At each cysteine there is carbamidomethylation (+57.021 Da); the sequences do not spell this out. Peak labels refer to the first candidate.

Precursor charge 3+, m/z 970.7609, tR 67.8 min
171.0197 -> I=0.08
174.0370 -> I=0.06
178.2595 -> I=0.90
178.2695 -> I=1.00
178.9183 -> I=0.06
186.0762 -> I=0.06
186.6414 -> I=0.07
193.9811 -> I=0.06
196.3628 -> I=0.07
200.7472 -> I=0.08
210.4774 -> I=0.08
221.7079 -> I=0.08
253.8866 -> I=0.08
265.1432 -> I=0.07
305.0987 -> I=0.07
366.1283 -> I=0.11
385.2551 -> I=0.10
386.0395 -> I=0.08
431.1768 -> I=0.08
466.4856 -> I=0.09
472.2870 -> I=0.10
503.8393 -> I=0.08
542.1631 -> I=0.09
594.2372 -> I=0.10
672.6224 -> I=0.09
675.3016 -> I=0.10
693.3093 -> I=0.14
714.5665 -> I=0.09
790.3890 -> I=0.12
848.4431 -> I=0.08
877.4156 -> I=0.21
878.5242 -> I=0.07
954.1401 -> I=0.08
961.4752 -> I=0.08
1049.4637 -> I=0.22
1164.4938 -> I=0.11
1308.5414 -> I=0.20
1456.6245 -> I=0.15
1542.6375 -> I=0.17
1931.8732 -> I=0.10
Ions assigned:
| m/z | ion |
|---|---|
| 385.2551 | y(3) |
| 472.2870 | y(4) |
| 790.3890 | y(7) |
| 877.4156 | y(8) |
| 1049.4637 | y(10) |
| 1164.4938 | y(11) |
| 1308.5414 | y(13) |
| 1542.6375 | y(15) |
| 366.1283 | b(3) |
| 594.2372 | b(5) |
| 693.3093 | b(6) |
| 675.3016 | b(6)-H2O |
| 431.1768 | SDVE internal |
Top hit: YSDVEVPASVTGYSFGSDGDSGTCSPLR [probable, 90%]
Mods: only the fixed ones
Calculated mass: 2909.2661 Da
Precursor mass error: -1.8 ppm
Neutral mass: 2909.261 Da

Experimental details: The sample: organism: Papio (baboon). Peptides were produced with trypsin as the protease. Run on Orbitrap Fusion Lumos, fragmented with HCD.